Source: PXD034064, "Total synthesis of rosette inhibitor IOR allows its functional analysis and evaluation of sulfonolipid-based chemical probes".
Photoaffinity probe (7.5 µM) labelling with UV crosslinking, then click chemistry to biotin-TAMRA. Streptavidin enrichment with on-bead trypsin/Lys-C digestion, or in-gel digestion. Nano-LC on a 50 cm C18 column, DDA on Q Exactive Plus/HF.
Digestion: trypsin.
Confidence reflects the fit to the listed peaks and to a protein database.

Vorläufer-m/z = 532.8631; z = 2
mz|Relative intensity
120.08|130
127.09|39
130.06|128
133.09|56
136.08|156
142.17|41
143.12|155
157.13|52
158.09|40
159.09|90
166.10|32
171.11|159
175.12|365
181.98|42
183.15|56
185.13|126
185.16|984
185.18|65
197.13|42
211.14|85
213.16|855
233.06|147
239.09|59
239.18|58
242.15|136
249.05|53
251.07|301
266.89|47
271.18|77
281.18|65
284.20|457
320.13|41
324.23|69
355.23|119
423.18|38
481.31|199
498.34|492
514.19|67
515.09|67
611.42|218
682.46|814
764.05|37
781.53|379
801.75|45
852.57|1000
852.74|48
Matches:
* VLAVALPLLR - firm
Calculated monoisotopic mass: 1063.7118 Da | Order not shown by the fragments: V1-L2, P7-L9
Interpreted peaks:
143.12,int AV-28
157.13,int LA-28
158.09,y1-17
171.11,int AV
175.12,y1
183.15,int LP-28
185.13,int LA
185.16,a2
211.14,int LP
213.16,b2
242.15,int AVA
271.18,y2-17
284.20,b3
324.23,int LPL
355.23,int LAVA
481.31,y4-17
498.34,y4
611.42,y5
682.46,y6
781.53,y7
852.57,y8